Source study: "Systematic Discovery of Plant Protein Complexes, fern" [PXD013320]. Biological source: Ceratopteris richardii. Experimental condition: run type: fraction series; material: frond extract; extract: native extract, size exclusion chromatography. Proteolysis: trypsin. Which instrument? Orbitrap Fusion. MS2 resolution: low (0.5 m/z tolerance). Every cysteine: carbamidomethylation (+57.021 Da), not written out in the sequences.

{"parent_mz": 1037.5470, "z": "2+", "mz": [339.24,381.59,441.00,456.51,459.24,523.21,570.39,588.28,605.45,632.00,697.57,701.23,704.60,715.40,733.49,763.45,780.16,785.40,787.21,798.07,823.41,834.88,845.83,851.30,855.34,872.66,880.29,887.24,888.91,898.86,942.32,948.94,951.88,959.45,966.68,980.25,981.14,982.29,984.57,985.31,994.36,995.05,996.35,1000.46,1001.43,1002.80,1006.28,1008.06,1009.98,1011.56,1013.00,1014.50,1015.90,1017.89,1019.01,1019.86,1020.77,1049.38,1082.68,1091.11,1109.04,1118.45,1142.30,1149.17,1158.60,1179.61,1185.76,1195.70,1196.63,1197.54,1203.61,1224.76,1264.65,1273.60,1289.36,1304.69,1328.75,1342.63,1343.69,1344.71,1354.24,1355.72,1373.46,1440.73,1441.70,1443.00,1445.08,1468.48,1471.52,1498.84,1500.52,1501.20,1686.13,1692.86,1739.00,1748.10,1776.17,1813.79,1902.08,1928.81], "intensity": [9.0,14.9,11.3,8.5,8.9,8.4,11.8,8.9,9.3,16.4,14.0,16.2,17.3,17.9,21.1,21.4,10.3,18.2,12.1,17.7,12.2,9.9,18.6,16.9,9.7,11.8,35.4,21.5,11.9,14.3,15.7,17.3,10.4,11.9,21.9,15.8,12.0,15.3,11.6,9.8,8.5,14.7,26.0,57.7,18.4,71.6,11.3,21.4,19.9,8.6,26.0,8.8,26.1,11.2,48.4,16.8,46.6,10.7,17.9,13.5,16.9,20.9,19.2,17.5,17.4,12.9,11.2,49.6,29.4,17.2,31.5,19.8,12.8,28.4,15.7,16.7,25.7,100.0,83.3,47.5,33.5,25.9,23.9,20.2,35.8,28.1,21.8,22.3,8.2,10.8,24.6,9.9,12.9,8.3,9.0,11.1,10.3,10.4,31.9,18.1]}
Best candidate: LYNEIVFPILSPNPDTNK [fairly high, 90%]
Mods: none; Molecular formula: C96H148N22O29; Monoisotopic mass: 2073.0783 Da; Mass error: +0.6 ppm; Backbone bonds with an ion: 6 of 17; Measured neutral mass: 2073.079 Da
Fragment assignments:
m/z 459.24: y4-H2O
m/z 715.40: b6-NH3
m/z 785.40: y7
m/z 855.34: y8-NH3
m/z 959.45: b8-NH3
m/z 985.31: y9
m/z 1195.70: y11
m/z 1196.63: y11 isotope
m/z 1342.63: y12
m/z 1343.69: y12 isotope
m/z 1441.70: y13
m/z 1813.79: b16